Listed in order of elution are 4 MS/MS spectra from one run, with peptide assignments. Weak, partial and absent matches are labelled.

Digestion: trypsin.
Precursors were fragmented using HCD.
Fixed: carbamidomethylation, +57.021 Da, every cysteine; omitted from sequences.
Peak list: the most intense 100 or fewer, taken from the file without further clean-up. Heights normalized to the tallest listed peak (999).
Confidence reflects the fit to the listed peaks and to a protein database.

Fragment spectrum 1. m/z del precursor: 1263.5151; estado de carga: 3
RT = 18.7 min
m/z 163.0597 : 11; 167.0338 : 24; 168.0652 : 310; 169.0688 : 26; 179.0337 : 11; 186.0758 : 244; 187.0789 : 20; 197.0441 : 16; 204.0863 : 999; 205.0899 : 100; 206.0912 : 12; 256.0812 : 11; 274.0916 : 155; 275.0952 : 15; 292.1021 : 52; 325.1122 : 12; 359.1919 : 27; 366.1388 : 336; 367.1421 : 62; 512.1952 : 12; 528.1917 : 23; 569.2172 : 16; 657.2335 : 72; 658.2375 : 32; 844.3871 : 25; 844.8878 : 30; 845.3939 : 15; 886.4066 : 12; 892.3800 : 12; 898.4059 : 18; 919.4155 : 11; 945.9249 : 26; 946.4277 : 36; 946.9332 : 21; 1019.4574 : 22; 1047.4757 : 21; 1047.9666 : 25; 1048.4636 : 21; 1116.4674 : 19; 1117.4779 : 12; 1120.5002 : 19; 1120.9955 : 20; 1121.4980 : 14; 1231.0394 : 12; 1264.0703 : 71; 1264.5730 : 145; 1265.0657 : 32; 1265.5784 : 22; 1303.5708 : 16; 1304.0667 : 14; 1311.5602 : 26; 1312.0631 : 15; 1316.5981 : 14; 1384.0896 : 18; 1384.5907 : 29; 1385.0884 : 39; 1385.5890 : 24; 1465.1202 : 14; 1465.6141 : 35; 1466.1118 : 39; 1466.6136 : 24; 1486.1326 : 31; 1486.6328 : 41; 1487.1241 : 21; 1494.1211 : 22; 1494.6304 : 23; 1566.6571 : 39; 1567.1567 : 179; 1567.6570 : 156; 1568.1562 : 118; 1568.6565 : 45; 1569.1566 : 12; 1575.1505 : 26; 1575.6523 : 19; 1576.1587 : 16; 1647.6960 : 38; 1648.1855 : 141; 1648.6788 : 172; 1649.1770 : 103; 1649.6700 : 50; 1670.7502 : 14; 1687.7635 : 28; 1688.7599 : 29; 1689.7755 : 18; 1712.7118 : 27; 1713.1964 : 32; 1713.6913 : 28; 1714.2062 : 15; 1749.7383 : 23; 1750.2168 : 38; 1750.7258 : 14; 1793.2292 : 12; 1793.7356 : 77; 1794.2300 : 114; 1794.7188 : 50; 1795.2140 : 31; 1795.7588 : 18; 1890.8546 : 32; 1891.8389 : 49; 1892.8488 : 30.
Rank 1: NASVSISHNSCTAPDK, carrying an N-glycan of composition HexNAc5Hex4Fuc1NeuAc1 (+2100.761 Da) at an undetermined site (good)
Marked peaks: 168.0652 oxonium HexNAc-2H2O, 169.0688 oxonium HexNAc-2H2O M+1, 186.0758 oxonium HexNAc-H2O, 187.0789 oxonium HexNAc-H2O M+1, 204.0863 oxonium HexNAc, 205.0899 oxonium HexNAc M+1, 206.0912 oxonium HexNAc M+2, 274.0916 oxonium NeuAc-H2O, 275.0952 oxonium NeuAc-H2O M+1, 292.1021 oxonium NeuAc, 359.1919 y3, 366.1388 oxonium HexHexNAc, 367.1421 oxonium HexHexNAc M+1, 512.1952 oxonium HexHexNAcFuc, 528.1917 oxonium Hex2HexNAc, 657.2335 oxonium HexHexNAcNeuAc, 658.2375 oxonium HexHexNAcNeuAc M+1, 844.3871 Y0++, 844.8878 Y0++ M+1, 845.3939 Y0++ M+2, 892.3800 y8, 945.9249 Y1++, 946.4277 Y1++ M+1, 946.9332 Y1++ M+2, 1047.4757 Y2++, 1116.4674 y10, 1117.4779 y10 M+1, 1120.5002 Y2+Fuc++, 1120.9955 Y2+Fuc++ M+1, 1121.4980 Y2+Fuc++ M+2, 1311.5602 b13-H2O, 1316.5981 y12, 1687.7635 Y0, 1688.7599 Y0 M+1, 1689.7755 Y0 M+2, 1890.8546 Y1

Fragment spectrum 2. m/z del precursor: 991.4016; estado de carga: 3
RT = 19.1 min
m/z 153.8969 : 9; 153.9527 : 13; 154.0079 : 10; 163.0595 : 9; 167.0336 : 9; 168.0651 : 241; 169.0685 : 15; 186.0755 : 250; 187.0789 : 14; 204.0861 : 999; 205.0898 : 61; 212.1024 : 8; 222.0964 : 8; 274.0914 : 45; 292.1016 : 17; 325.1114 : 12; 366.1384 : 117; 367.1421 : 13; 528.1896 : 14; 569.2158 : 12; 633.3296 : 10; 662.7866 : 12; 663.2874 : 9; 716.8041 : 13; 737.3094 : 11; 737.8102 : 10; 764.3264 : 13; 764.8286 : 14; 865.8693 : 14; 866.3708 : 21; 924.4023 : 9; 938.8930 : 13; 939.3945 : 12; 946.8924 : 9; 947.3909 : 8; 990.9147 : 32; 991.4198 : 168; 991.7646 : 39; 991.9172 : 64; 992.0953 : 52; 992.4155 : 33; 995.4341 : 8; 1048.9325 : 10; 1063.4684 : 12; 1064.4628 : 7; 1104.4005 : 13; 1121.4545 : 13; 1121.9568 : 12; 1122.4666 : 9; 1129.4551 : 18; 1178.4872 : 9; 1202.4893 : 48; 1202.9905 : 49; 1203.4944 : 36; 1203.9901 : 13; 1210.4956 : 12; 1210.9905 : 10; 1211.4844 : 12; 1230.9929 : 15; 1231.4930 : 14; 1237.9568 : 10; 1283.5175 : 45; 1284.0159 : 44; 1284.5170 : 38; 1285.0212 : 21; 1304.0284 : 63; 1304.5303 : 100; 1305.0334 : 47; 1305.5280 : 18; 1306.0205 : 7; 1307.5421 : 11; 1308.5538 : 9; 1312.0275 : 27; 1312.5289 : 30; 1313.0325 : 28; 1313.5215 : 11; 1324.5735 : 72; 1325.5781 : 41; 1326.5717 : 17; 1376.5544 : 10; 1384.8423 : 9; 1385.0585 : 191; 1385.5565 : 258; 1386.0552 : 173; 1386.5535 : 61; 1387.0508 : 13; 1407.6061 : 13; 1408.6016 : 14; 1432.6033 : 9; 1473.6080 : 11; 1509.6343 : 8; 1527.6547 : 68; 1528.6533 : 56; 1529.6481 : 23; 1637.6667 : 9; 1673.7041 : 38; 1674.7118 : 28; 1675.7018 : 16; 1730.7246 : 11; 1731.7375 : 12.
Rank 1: no confident match

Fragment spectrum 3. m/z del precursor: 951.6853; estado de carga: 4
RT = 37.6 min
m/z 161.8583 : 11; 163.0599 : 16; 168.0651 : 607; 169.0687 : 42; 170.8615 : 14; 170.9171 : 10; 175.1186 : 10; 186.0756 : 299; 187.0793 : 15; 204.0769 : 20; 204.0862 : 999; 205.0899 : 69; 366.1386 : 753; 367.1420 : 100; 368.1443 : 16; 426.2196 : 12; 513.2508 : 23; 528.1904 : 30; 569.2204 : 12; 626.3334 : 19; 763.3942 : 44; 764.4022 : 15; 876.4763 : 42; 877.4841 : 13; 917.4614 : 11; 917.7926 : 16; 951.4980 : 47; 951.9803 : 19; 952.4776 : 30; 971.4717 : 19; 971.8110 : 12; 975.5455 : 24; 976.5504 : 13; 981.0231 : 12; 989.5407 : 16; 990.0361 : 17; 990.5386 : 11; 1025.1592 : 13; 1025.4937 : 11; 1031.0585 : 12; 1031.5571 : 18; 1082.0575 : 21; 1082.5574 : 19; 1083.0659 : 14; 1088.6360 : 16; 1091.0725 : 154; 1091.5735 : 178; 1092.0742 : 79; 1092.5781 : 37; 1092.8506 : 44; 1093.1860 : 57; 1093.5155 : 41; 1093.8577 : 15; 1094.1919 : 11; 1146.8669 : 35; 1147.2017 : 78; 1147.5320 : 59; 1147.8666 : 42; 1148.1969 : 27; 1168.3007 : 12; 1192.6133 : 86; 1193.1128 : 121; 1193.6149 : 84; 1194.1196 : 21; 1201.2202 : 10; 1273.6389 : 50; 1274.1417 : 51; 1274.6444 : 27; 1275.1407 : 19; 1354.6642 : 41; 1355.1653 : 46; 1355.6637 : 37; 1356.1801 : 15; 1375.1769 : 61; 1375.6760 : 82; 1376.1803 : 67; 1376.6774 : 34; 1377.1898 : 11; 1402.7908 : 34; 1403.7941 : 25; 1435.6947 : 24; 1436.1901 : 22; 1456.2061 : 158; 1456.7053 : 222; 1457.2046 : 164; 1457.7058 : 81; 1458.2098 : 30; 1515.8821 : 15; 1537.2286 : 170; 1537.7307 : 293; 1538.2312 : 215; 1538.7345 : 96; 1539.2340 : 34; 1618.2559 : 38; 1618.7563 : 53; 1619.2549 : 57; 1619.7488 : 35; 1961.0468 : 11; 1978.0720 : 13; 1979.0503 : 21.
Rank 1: NSFN[Glycan:HexNAc5Hex5]ISNLLVLHLSHNR (good)
Monoisotopic mass: 3802.7154 Da
Intensity explained: 61%
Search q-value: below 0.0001
Marked peaks: 168.0651 oxonium HexNAc-2H2O, 169.0687 oxonium HexNAc-2H2O M+1, 175.1186 y1, 186.0756 oxonium HexNAc-H2O, 187.0793 oxonium HexNAc-H2O M+1, 204.0862 oxonium HexNAc, 205.0899 oxonium HexNAc M+1, 366.1386 oxonium HexHexNAc, 367.1420 oxonium HexHexNAc M+1, 368.1443 oxonium HexHexNAc M+2, 426.2196 y3, 513.2508 y4, 528.1904 oxonium Hex2HexNAc, 626.3334 y5, 763.3942 y6, 764.4022 y6 M+1, 876.4763 y7, 877.4841 y7 M+1, 975.5455 y8, 976.5504 y8 M+1, 989.5407 Y0++, 990.0361 Y0++ M+1, 990.5386 Y0++ M+2, 1088.6360 y9, 1091.0725 Y1++, 1091.5735 Y1++ M+1, 1092.0742 Y1++ M+2, 1092.5781 Y1++ M+3, 1192.6133 Y2++, 1193.1128 Y2++ M+1, 1193.6149 Y2++ M+2, 1194.1196 Y2++ M+3, 1273.6389 Y3++, 1274.1417 Y3++ M+1, 1274.6444 Y3++ M+2, 1275.1407 Y3++ M+3, 1354.6642 Y4++, 1355.1653 Y4++ M+1, 1355.6637 Y4++ M+2, 1402.7908 y12, 1403.7941 y12 M+1, 1435.6947 Y5++, 1436.1901 Y5++ M+1, 1515.8821 y13, 1978.0720 Y0

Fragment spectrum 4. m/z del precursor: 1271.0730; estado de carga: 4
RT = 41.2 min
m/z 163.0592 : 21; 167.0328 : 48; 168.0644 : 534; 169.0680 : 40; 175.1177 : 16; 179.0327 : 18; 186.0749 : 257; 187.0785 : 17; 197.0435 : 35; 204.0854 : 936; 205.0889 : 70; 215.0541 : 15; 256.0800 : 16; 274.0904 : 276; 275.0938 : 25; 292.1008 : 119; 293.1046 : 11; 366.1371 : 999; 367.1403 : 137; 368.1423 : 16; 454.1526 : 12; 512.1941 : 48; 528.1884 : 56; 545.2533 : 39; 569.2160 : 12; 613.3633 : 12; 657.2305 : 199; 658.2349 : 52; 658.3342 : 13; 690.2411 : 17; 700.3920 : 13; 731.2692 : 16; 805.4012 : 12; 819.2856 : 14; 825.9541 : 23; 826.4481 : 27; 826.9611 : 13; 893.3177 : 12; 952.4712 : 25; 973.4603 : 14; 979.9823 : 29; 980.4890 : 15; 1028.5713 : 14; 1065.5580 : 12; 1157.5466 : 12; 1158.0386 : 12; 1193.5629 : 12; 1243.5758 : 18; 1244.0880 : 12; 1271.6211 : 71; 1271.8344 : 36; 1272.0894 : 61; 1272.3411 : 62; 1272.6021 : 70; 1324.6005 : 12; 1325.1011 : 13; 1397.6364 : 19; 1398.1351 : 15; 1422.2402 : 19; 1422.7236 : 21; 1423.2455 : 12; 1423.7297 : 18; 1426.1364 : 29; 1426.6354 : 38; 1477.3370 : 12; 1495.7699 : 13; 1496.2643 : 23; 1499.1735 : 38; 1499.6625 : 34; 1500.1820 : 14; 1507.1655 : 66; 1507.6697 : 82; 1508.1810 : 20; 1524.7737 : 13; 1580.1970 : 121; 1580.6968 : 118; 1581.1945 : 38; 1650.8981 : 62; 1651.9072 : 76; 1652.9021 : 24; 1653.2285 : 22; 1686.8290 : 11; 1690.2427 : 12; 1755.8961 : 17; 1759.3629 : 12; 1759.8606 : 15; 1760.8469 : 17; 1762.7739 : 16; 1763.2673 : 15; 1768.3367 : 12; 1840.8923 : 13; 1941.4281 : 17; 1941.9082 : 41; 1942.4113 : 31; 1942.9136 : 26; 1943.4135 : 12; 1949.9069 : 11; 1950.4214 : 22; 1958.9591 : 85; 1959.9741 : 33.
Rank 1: none found